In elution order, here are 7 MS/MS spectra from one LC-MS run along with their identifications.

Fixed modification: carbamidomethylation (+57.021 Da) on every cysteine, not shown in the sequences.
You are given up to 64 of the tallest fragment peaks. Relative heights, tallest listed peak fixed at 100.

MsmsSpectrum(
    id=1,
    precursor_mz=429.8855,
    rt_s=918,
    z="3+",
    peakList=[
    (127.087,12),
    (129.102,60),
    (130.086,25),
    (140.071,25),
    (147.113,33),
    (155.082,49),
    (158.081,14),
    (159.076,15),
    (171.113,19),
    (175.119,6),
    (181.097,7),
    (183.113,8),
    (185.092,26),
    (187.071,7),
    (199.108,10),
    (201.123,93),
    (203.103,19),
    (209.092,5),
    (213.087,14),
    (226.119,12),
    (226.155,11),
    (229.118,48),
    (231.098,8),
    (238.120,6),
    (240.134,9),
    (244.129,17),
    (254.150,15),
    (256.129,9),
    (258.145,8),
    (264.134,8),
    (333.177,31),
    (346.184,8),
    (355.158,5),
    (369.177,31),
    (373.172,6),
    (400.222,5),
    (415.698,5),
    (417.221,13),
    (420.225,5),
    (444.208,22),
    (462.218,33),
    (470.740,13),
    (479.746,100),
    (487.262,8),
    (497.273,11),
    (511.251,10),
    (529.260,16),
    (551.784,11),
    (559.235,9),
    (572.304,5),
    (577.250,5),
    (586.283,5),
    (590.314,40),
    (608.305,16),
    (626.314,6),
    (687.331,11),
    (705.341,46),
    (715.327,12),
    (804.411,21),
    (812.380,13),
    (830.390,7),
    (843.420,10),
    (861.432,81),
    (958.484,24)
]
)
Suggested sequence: VETPGVDKEGEK (0.99)
Mass error: -0.6 ppm
Ion assignments: 127.087 = internal-PG-CO, 129.102 = y1-H2O, 130.086 = y1-NH3, 147.113 = y1, 155.082 = internal-PG, 159.076 = internal-EG-CO, 171.113 = internal-TP-CO, 181.097 = internal-TP-H2O, 187.071 = internal-EG, 199.108 = internal-TP, 201.123 = a2, 203.103 = internal-ET-CO, 213.087 = internal-ET-H2O, 229.118 = b2, 231.098 = internal-ET, 238.120 = internal-TPG-H2O, 244.129 = internal-DK, 254.150 = internal-PGV, 256.129 = internal-TPG, 258.145 = y2-H2O, 333.177 = y3, 355.158 = internal-DKE-H2O, 369.177 = internal-PGVD, 373.172 = internal-DKE, 400.222 = internal-GVDK, 444.208 = y4-H2O, 462.218 = y4, 470.740 = y9-H2O^2, 479.746 = y9^2, 497.273 = internal-PGVDK, 572.304 = y5-H2O, 586.283 = y11-NH3^2, 590.314 = y5, 626.314 = internal-PGVDKE, 687.331 = y6-H2O, 705.341 = y6, 804.411 = y7, 843.420 = y8-H2O, 861.432 = y8, 958.484 = y9

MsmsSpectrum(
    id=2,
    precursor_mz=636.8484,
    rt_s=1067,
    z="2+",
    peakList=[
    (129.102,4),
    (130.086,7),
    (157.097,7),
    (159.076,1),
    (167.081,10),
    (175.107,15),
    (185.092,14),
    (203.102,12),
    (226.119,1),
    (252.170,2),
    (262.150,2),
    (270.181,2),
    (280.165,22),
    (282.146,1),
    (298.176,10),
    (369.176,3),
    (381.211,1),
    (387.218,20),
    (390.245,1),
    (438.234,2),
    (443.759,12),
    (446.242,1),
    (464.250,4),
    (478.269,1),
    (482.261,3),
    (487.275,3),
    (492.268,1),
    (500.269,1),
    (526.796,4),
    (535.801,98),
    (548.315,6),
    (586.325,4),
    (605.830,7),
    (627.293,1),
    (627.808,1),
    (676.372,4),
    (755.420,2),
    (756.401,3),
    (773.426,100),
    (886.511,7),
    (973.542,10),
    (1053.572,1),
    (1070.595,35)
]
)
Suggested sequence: TTPSLPQGTKSR (0.99)
Mass error: -0.9 ppm
Ion assignments: 159.076 = internal-GT, 175.107 = a2, 185.092 = b2-H2O, 203.102 = b2, 226.119 = internal-PQ, 262.150 = y2, 280.165 = internal-PSL-H2O, 282.146 = b3-H2O, 298.176 = internal-PSL, 369.176 = b4-H2O, 387.218 = y7^2, 390.245 = y3, 443.759 = y8^2, 478.269 = y9-H2O^2, 482.261 = b5-H2O, 487.275 = y9^2, 500.269 = b5, 526.796 = y10-H2O^2, 535.801 = y10^2, 548.315 = y5, 586.325 = y11^2, 676.372 = y6, 755.420 = y7-H2O, 756.401 = y7-NH3, 773.426 = y7, 886.511 = y8, 973.542 = y9, 1053.572 = y10-NH3, 1070.595 = y10

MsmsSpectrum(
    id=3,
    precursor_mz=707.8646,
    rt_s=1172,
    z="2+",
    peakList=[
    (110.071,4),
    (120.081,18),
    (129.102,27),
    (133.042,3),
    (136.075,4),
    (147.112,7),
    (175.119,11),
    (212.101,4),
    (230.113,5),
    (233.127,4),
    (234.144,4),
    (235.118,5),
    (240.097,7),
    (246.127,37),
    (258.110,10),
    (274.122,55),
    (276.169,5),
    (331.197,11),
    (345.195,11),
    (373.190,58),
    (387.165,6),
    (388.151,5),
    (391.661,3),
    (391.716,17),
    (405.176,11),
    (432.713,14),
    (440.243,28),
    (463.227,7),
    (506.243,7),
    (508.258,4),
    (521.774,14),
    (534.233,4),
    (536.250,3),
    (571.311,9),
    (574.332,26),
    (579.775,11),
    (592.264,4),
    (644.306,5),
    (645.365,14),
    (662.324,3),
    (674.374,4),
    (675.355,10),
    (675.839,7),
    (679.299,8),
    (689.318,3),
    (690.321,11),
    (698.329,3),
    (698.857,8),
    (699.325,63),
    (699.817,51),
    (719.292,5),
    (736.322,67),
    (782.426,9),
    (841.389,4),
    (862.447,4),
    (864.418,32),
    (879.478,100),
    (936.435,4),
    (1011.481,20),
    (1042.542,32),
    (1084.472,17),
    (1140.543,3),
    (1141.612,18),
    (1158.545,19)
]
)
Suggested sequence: CLVYPHAPKSSR (0.99)
Mass error: -2.9 ppm
Ion assignments: 110.071 = H immonium, 133.042 = a1, 136.075 = Y immonium, 175.119 = y1, 235.118 = internal-PH, 246.127 = a2, 274.122 = b2, 345.195 = a3, 373.190 = b3, 391.716 = y7^2, 440.243 = y8^2, 508.258 = a4, 521.774 = y9^2, 536.250 = b4, 571.311 = y10^2, 574.332 = y5, 645.365 = y6, 698.857 = precursor-H2O^2, 782.426 = y7, 862.447 = y8-NH3, 879.478 = y8, 1042.542 = y9, 1141.612 = y10
Another precursor seems to contribute: QEFFKGSESSNR [z=2] - 258.110 = b2, 405.176 = b3, 463.227 = y4, 592.264 = y5, 679.299 = y6, 736.322 = y7, 864.418 = y8, 1011.481 = y9, 1158.545 = y10

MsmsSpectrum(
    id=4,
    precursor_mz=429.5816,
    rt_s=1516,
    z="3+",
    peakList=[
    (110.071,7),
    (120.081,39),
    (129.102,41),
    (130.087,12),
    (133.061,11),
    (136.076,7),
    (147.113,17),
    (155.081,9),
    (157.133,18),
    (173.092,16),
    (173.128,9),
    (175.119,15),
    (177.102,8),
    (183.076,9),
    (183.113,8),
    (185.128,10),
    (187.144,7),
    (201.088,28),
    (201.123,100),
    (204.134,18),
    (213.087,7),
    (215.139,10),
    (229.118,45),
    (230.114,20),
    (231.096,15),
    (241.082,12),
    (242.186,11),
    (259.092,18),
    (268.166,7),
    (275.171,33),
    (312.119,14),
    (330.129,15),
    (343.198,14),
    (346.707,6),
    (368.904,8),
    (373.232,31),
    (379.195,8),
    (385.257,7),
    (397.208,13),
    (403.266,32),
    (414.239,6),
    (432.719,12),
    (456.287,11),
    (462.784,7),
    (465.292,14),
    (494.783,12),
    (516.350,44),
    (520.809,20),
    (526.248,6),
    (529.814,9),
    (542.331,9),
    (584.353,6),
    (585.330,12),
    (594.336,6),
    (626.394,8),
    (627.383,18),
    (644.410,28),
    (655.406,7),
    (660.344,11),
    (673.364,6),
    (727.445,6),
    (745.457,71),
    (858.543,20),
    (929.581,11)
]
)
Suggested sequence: VEEALTQLKAGK (0.99)
Mass error: -0.9 ppm
Ion assignments: 129.102 = y1-H2O, 130.087 = y1-NH3, 147.113 = y1, 157.133 = internal-AL-CO, 173.092 = internal-EA-CO, 183.076 = internal-EA-H2O, 185.128 = internal-AL, 187.144 = internal-LT-CO, 201.088 = internal-EA, 201.123 = a2, 204.134 = y2, 215.139 = internal-LT, 229.118 = b2, 230.114 = internal-TQ, 231.096 = internal-EE-CO, 241.082 = internal-EE-H2O, 242.186 = internal-LK, 259.092 = internal-EE, 275.171 = y3, 312.119 = internal-EEA-H2O, 330.129 = internal-EEA, 343.198 = internal-LTQ, 373.232 = y7^2, 385.257 = y4-H2O, 403.266 = y4, 456.287 = y9-H2O^2, 465.292 = y9^2, 516.350 = y5, 520.809 = y10-H2O^2, 529.814 = y10^2, 585.330 = y11-H2O^2, 594.336 = y11^2, 627.383 = y6-NH3, 644.410 = y6, 727.445 = y7-H2O, 745.457 = y7, 858.543 = y8, 929.581 = y9

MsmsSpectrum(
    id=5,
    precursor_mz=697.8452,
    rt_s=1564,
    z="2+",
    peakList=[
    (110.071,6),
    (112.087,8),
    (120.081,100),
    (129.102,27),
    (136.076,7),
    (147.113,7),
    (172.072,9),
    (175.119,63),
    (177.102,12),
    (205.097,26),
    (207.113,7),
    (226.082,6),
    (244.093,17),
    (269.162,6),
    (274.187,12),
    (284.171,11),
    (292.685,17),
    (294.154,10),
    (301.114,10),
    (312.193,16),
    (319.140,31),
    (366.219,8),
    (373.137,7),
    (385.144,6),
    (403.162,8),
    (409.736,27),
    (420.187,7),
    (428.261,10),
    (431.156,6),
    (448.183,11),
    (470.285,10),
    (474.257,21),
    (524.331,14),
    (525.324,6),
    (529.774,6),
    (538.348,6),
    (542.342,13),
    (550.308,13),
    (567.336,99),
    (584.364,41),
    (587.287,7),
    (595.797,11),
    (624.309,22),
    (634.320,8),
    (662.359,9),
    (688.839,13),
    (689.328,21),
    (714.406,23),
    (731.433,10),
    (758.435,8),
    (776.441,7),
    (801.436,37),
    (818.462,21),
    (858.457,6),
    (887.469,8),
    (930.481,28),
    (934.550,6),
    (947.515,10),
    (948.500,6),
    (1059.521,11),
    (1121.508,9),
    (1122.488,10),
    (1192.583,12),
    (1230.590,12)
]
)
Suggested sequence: FGNEESFPGRVR (0.99)
Mass error: +1.4 ppm
Ion assignments: 112.087 = R-NH3 immonium, 120.081 = F immonium, 172.072 = internal-GN, 175.119 = y1, 177.102 = a2, 205.097 = b2, 226.082 = internal-NE-H2O, 244.093 = internal-NE, 274.187 = y2, 301.114 = internal-GNE, 319.140 = b3, 366.219 = y6^2, 373.137 = internal-NEE, 409.736 = y7^2, 420.187 = a4, 431.156 = b4-NH3, 448.183 = b4, 470.285 = y4-NH3, 474.257 = y8^2, 529.774 = y9-H2O^2, 567.336 = y5-NH3, 584.364 = y5, 587.287 = y10-NH3^2, 595.797 = y10^2, 624.309 = y11^2, 688.839 = precursor-H2O^2, 689.328 = precursor-NH3^2, 714.406 = y6-NH3, 731.433 = y6, 801.436 = y7-NH3, 818.462 = y7, 930.481 = y8-NH3, 947.515 = y8, 1059.521 = y9-NH3, 1121.508 = b10, 1230.590 = y11-NH3

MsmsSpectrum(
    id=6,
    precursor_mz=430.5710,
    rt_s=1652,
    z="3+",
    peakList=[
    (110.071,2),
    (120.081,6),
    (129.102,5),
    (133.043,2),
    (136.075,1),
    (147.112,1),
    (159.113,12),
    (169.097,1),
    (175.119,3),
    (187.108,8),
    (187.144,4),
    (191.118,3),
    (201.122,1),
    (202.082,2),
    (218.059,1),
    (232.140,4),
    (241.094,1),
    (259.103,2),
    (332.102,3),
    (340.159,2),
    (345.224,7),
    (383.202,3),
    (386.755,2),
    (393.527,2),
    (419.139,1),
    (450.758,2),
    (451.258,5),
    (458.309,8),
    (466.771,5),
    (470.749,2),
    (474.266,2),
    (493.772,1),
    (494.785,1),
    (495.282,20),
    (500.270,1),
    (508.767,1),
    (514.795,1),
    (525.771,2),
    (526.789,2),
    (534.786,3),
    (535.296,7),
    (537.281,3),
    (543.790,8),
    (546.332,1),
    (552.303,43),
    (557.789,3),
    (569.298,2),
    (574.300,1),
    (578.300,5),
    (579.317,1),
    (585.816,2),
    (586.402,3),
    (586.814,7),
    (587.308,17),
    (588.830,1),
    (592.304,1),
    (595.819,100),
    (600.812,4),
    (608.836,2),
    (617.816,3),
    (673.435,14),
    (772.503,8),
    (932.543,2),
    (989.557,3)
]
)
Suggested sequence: VSNGCVSKILGR (0.99)
Mass error: -0.8 ppm
Ion assignments: 133.043 = C(cam) immonium, 159.113 = a2, 169.097 = b2-H2O, 175.119 = y1, 187.108 = b2, 202.082 = internal-SN, 218.059 = internal-GC, 232.140 = y2, 241.094 = internal-SNG-H2O, 259.103 = internal-SNG, 332.102 = internal-NGC, 340.159 = b4-H2O, 345.224 = y3, 386.755 = y7^2, 458.309 = y4, 466.771 = y8^2, 495.282 = y9^2, 543.790 = y10-NH3^2, 552.303 = y10^2, 586.402 = y5, 586.814 = y11-H2O^2, 587.308 = y11-NH3^2, 595.819 = y11^2, 673.435 = y6, 772.503 = y7, 989.557 = y9

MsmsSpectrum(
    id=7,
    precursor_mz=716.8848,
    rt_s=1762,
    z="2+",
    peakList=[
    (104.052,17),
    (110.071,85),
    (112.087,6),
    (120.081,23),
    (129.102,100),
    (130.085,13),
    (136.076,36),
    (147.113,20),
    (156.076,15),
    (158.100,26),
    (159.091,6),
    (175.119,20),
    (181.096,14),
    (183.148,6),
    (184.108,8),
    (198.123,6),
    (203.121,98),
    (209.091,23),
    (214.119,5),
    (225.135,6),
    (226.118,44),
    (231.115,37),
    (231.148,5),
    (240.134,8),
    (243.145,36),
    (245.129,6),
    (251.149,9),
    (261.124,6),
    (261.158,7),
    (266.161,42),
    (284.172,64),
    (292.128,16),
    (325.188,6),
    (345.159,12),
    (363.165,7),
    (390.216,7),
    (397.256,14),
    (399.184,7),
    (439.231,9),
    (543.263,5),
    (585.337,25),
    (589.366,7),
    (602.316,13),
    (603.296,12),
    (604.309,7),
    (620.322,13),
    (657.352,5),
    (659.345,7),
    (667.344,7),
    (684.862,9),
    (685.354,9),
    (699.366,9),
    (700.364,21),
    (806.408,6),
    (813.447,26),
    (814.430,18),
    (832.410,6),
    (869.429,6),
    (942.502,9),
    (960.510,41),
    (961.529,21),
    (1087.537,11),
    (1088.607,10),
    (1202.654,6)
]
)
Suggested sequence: MVNKFLDSTLHK (0.99)
Mass error: +0.4 ppm
Ion assignments: 104.052 = M immonium, 110.071 = H immonium, 120.081 = F immonium, 129.102 = y1-H2O, 130.085 = y1-NH3, 147.113 = y1, 203.121 = a2, 214.119 = internal-VN, 231.115 = b2, 243.145 = internal-NK, 251.149 = internal-LH, 261.158 = internal-FL, 266.161 = y2-H2O, 284.172 = y2, 345.159 = b3, 390.216 = internal-NKF, 397.256 = y3, 439.231 = internal-STLH, 585.337 = y5, 602.316 = b5-H2O, 603.296 = b5-NH3, 620.322 = b5, 700.364 = y6, 813.447 = y7, 942.502 = y8-H2O, 960.510 = y8, 1088.607 = y9, 1202.654 = y10

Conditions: The sample: run type: standard. Fragmentation method: HCD. No biological sample was used; the peptides were synthesised.